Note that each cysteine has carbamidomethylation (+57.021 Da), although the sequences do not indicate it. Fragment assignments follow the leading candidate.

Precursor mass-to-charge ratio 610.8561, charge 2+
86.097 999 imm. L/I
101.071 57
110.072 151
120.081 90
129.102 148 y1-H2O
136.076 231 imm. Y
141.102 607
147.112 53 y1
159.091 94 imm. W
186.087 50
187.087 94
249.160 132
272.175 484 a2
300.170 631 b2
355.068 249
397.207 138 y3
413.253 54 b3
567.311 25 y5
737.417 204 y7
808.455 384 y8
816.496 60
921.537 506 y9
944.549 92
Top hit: IWLAGLGIYSK (prob. 0.99)
Modified residues: none; Monoisotopic mass: 1219.6965 Da; Precursor error: +0.9 ppm; Intensity explained: 71%; Backbone bonds with an ion: 6 of 10; Protein: Polyhydroxyalkanoate granule-associated protein GA2 (PP_5007, Q88D21); Protein's organism: Pseudomonas putida; Neutral mass: 1219.698 Da; Residues the ladder does not order: I1-W2, G5-L6, G7-I8, Y9-S10

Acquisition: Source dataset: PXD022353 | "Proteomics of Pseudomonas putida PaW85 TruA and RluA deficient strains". Sample: Pseudomonas putida KT2440. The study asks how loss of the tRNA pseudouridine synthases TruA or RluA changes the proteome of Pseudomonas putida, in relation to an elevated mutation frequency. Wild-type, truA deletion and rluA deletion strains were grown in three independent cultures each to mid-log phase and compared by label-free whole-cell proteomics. Sample details: strain: PaW85 (KT2440 isogenic); material: whole cells; genotype: rluA deletion; medium: M9 glucose + casamino acids; time: mid-log phase. Digestion enzyme: trypsin. Recorded on LTQ Orbitrap XL.